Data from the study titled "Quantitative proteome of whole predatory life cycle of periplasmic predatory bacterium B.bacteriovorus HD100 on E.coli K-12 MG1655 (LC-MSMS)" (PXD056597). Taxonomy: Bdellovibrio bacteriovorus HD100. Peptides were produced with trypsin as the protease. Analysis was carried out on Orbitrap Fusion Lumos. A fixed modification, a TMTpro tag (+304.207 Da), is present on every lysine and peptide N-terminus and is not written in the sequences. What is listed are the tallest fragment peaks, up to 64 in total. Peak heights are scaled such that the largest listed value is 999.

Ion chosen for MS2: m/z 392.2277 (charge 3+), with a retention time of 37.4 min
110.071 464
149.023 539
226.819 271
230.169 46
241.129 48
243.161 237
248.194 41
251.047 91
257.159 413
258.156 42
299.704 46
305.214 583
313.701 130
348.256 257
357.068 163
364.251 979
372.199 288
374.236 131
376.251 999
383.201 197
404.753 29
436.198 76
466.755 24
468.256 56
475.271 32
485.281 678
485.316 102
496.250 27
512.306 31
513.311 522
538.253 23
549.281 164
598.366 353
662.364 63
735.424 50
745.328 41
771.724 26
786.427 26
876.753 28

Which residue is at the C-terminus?
The residue is arginine (R).

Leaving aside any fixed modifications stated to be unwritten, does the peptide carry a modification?
Yes, the peptide bears oxidation on M6.

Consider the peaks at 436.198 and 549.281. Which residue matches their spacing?
The difference is 113.083, which corresponds to leucine or isoleucine (L/I), residue mass 113.084.

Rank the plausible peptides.
AHLLNM[Oxidation]R
Reliability: 95%

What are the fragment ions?
436.198 = y3; 549.281 = y4; 662.364 = y5; 376.251 = b1; 513.311 = b2; 257.159 = b2++; 313.701 = b3++; 258.156 = y2-CH4SO; 372.199 = y3-CH4SO; 485.281 = y4-CH4SO; 598.366 = y5-CH4SO; 735.424 = y6-CH4SO; 348.256 = a1; 485.316 = a2; 110.071 = H immonium; 305.214 = cleaved tag

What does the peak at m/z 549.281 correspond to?
The ion y4 gives the peak at m/z 549.281; it corresponds to the last 4 residues (LNMR), charge 1+.

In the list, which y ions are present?
y3, y4 and y5.

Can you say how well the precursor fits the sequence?
Compared with the calculated m/z (392.2277), the error amounts to 0.0 ppm.